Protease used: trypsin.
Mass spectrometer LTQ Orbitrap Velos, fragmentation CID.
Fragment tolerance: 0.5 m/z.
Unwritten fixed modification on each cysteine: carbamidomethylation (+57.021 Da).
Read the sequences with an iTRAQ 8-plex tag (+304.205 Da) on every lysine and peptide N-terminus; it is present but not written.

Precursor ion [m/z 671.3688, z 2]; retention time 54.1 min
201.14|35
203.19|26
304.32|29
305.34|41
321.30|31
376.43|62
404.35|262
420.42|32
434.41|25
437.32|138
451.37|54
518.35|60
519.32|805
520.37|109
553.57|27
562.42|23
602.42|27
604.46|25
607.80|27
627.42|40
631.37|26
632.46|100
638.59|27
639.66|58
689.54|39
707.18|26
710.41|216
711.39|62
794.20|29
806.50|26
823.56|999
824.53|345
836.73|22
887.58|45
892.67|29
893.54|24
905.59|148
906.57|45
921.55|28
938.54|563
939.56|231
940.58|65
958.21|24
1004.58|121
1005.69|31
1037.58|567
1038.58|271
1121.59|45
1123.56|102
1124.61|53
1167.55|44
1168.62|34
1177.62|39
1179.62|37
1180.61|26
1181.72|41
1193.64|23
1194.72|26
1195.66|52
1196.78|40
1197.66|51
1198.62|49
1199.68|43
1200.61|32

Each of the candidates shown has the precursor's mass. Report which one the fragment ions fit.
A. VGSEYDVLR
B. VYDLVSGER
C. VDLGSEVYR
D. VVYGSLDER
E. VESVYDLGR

C, sequence VDLGSEVYR. Match counts for b and y ions: 4 for A, 5 for B, 11 for C, 6 for D and 3 for E.

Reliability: confident, 99%
Assignments:
321.30 y2-NH3
376.43 a1
404.35 b1
437.32 y3
519.32 b2
520.37 b2 13C
604.46 a3
632.46 b3
689.54 b4
710.41 y6
711.39 y6 13C
806.50 y7-NH3
823.56 y7
824.53 y7 13C
887.58 b6-H2O
905.59 b6
906.57 b6 13C
921.55 y8-NH3
938.54 y8
939.56 y8 13C
1004.58 b7
1005.69 b7 13C